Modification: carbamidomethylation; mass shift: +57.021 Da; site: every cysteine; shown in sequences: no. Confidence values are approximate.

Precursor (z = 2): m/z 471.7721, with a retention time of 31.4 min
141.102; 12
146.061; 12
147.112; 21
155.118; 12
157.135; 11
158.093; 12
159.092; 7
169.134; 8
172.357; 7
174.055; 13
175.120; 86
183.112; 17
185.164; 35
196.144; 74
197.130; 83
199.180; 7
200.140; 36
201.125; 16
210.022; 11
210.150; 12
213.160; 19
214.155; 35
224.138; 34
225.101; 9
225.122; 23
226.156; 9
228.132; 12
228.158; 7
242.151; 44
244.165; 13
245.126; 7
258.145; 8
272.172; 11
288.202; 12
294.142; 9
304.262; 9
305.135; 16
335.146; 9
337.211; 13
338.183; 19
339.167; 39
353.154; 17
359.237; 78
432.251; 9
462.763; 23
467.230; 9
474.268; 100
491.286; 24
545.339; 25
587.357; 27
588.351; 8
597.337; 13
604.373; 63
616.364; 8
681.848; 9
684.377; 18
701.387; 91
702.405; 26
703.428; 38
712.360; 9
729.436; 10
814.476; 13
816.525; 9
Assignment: QLNIDALR
Match confidence: near certain
Runners-up: none close
Mass error: +0.2 ppm
Explained intensity: 48%
Cleavages seen: 7 of 7
From protein: Protein SPMIP1 (SPMIP1, A0A1B0GUX0)
Location: 4-11
Species: Homo sapiens
Measured neutral mass: 941.530 Da
Fragment matches: 158.093 = y1-NH3, 175.120 = y1, 200.140 = int. LN-CO, 214.155 = a2, 224.138 = b2-H2O, 225.122 = b2-NH3, 228.132 = int. LN, 242.151 = b2, 288.202 = y2, 338.183 = b3-H2O, 339.167 = b3-NH3, 359.237 = y3, 462.763 = precursor-H2O(2+), 474.268 = y4, 587.357 = y5, 684.377 = y6-NH3, 701.387 = y6, 814.476 = y7

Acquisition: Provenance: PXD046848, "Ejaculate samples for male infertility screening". This one is from Homo sapiens. The study compares the proteome of whole ejaculate with the proteomes of seminal plasma and spermatozoa separated from the same ejaculate. The aim is to judge whether ejaculate can serve as a simple specimen for protein markers of male fertility. Semen came from three healthy normozoospermic fertile donors; each fraction was measured by label-free shotgun proteomics with technical replicate injections. Sample details: material: spermatozoa; clinical group: healthy normozoospermic fertile. Proteins were digested with trypsin. Which instrument? Q Exactive HF.